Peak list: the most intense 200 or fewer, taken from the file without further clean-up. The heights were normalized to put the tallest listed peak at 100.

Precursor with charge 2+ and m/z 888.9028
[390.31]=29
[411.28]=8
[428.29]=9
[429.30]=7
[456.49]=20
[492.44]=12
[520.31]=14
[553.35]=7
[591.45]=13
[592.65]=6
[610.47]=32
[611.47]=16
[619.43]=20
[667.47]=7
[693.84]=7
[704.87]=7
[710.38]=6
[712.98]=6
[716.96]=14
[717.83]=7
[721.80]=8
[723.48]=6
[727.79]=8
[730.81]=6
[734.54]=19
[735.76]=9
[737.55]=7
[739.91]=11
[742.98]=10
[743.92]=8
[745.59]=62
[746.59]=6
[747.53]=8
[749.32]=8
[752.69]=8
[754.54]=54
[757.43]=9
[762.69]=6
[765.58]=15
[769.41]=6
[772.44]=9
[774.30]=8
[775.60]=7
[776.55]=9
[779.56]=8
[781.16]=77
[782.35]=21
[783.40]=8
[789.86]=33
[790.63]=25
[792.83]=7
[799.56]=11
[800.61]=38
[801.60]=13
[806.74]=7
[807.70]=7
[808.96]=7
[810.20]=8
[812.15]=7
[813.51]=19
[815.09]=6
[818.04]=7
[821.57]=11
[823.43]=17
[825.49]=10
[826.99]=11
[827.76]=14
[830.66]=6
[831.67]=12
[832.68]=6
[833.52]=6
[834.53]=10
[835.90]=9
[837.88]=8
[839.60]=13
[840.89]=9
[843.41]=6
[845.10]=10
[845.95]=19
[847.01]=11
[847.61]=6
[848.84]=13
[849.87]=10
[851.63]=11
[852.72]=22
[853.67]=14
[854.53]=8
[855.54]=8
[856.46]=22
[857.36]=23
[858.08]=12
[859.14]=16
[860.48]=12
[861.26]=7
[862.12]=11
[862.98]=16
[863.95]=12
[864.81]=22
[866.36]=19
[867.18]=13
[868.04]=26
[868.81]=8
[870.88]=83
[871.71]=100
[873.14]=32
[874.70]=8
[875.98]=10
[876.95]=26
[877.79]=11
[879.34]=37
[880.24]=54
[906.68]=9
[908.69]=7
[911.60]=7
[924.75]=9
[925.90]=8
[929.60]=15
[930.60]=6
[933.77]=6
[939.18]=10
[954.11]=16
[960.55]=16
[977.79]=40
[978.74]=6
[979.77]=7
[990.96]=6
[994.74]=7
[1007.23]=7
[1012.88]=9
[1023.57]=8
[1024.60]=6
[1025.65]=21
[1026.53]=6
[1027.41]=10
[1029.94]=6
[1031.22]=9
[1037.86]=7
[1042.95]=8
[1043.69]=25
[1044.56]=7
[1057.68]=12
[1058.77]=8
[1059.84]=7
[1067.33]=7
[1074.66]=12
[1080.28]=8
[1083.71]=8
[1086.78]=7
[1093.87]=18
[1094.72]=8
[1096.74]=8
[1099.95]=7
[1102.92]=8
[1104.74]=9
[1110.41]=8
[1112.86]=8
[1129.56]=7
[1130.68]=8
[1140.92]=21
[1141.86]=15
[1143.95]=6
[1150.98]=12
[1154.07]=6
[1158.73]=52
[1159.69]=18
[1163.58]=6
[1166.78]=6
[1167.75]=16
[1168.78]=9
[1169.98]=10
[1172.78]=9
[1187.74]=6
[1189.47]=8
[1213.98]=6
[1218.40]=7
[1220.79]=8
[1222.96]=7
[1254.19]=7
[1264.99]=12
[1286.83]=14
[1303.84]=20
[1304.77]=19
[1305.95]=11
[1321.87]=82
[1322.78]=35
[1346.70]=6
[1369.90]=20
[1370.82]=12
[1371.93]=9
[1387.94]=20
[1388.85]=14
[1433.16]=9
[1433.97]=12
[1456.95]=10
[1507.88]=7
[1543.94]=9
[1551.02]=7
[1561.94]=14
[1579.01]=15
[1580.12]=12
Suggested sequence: VVAWYDNEW(kyn)GYSQR
Estimated confidence: probable
Other contenders: none close
Monoisotopic mass: 1775.7903 Da
Mass error: +0.4 ppm
Intensity explained: 28%
Bonds covered: 10 of 13
Neutral mass: 1775.791 Da
Interpreted peaks: y3+ = 390.31, y5+ = 610.47, y6+ = 800.61, y7+ = 929.60, y8+ = 1043.69, y9+ = 1158.73, y10+ = 1321.87, y11+ = 1507.88, y11++ = 754.54, y12+ = 1579.01, y12++ = 789.86, y13++ = 839.60, b4+ = 456.49, b6+ = 734.54, b8+ = 977.79, b9+ = 1167.75, y7-H2O+ = 911.60, y8-H2O+ = 1025.65, y12-H2O++ = 781.16, p-H2O++ = 880.24, y5+ isotope = 611.47, y6+ isotope = 801.60, y7+ isotope = 930.60, b8+ isotope = 978.74, y8-H2O+ isotope = 1026.53, y8+ isotope = 1044.56, y9+ isotope = 1159.69, b9+ isotope = 1168.78, y10+ isotope = 1322.78, y12+ isotope = 1580.12

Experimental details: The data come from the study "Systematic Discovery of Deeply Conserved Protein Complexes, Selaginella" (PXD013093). The material is from Selaginella moellendorffii. Experimental condition: run type: fraction series; material: green tissue; extract: native protein extract, size exclusion chromatography; fraction: SEC fraction 05. Protein digestion was performed with trypsin. Instrument: Orbitrap Fusion Lumos. MS2 resolution: low (0.5 m/z tolerance).